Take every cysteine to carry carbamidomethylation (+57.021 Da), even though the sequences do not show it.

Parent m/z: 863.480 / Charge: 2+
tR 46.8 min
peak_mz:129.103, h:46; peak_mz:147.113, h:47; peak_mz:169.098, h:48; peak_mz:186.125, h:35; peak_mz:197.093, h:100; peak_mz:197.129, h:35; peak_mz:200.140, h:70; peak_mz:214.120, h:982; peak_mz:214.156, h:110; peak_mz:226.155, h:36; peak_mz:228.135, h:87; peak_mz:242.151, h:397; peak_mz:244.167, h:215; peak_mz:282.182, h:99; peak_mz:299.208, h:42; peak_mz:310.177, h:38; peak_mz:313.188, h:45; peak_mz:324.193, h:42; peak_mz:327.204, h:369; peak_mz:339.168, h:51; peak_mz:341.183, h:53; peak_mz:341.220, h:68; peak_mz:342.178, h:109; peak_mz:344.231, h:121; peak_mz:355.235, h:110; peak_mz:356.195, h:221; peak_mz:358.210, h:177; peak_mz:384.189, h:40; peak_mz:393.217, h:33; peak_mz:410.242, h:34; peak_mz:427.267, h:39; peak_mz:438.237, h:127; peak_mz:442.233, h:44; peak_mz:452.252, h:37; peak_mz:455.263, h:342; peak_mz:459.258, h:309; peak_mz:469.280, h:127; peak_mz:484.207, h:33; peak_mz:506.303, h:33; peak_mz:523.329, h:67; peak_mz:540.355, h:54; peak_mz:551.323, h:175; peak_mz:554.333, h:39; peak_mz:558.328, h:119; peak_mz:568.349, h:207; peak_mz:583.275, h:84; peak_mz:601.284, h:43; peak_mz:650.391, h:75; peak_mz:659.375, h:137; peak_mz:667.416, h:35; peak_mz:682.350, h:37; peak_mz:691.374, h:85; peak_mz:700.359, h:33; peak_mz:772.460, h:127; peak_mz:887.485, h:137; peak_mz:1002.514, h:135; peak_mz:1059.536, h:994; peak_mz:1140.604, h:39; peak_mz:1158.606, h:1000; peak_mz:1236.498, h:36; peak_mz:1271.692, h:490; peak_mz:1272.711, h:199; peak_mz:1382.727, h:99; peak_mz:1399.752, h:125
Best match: VNIQIVGDDLTVTNPK, 99%
Mods: none | Molecular formula: C75H128N20O26 | Monoisotopic mass: 1724.9309 Da | Matched intensity: 86%
Fragment matches: 147.113 = y1, 244.167 = y2, 358.210 = y3, 459.258 = y4, 558.328 = y5, 659.375 = y6, 772.460 = y7, 887.485 = y8, 1002.514 = y9, 1059.536 = y10, 1158.606 = y11, 1271.692 = y12, 1399.752 = y13, 214.120 = b2, 327.204 = b3, 455.263 = b4, 568.349 = b5, 667.416 = b6, 129.103 = y1-H2O, 226.155 = y2-H2O, 341.183 = y3-NH3, 442.233 = y4-NH3, 1140.604 = y11-H2O, 1382.727 = y13-NH3, 691.374 = y13-H2O²⁺, 197.093 = b2-NH3, 310.177 = b3-NH3, 438.237 = b4-NH3, 551.323 = b5-NH3, 650.391 = b6-NH3, 186.125 = a2, 299.208 = a3, 427.267 = a4, 540.355 = a5, 200.140 = NI-CO internal, 214.156 = IQ-CO internal, 228.135 = NI internal, 242.151 = IQ internal, 341.220 = QIV internal, 355.235 = IQI internal, 356.195 = NIQ internal, 469.280 = NIQI internal

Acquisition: Sample origin: Homo sapiens. Fragmentation technique: HCD.